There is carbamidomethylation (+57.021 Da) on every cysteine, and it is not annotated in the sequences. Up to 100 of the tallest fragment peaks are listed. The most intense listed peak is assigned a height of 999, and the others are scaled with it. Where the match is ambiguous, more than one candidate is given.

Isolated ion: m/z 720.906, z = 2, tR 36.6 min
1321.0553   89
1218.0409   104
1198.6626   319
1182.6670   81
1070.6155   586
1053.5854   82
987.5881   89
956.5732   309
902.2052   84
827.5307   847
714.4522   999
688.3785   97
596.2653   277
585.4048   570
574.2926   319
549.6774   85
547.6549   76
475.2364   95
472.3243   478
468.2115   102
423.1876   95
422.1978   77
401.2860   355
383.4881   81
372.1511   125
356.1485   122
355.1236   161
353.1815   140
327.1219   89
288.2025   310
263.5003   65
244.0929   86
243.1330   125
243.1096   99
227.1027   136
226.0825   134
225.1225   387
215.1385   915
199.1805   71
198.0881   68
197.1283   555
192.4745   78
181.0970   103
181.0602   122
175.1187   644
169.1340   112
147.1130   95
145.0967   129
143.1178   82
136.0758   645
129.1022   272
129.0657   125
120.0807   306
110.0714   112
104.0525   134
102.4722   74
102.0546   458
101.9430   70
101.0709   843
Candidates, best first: {"EIQNEIELALIR": "99%"}
Formula: C63H109N17O21 | Protein match: Acetyl-coenzyme A carboxylase carboxyl transferase subunit alpha (accA, O25283) | Protein positions: 13-24 | Stretches of unproven order: E1-I2
Ion assignments:
imm. Q 101.0709
a1 102.0546
y1 175.1187
a2 215.1385
b2-H2O 225.1225
int(NE-H2O) 226.0825
int(QN) 243.1096
b2 243.1330
int(NE) 244.0929
y2 288.2025
b3-H2O 353.1815
int(QNE) 372.1511
y3 401.2860
b4-NH3 468.2115
y4 472.3243
y5 585.4048
b5-H2O 596.2653
y6 714.4522
y7 827.5307
y8 956.5732
y9-NH3 1053.5854
y9 1070.6155
y10 1198.6626

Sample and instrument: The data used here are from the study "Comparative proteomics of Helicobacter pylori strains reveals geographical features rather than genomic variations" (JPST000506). Sample details: organism: Helicobacter pylori. Enzyme: trypsin.